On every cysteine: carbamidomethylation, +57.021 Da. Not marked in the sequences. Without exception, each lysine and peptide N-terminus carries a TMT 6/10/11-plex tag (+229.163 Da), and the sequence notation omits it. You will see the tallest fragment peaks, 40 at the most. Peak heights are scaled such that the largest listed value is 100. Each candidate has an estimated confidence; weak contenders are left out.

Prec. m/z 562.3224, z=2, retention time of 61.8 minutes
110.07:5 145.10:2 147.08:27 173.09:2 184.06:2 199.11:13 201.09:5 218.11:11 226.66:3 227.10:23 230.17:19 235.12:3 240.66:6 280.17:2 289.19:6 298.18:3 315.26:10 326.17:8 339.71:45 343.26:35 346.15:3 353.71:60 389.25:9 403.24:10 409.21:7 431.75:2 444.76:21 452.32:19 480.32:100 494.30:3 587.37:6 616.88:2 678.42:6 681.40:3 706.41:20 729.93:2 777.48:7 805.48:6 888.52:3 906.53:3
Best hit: LHPEVTAQ
Confidence: 0.99
Modified residues: only the fixed ones
Elemental formula: C47[13C]4H83N12[15N]O15
Precursor mass error: +5.9 ppm
Share of listed intensity explained: 80%
Protein match: Large ribosomal subunit protein bL9 (rplI, B8G0I9)
Residues: 133-140
Neutral mass: 1122.630 Da
Fragment matches:
480.32,b2
353.71,b4++
343.26,b1
147.08,y1
227.10,int(PE)
444.76,b6-H2O++
706.41,b4
452.32,a2
230.17,tag ion
199.11,int(PE-CO)
218.11,y2
315.26,a1
403.24,b5++
326.17,int(PEV)
777.48,a5
805.48,b5
678.42,a4
201.09,y2-NH3
110.07,imm(H)
906.53,b6
888.52,b6-H2O
235.12,int(HP)
145.10,int(TA-CO)
173.09,int(TA)

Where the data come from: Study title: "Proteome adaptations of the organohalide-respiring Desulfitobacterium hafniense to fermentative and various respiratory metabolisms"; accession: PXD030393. Species of origin: Desulfitobacterium hafniense DCB-2. Sample conditions: strain: DCB-2; material: cells; extract: OFF-Gel peptide fraction; fraction: 04. The digesting enzyme was trypsin. MS/MS on Orbitrap Fusion Lumos, fragmentation by HCD.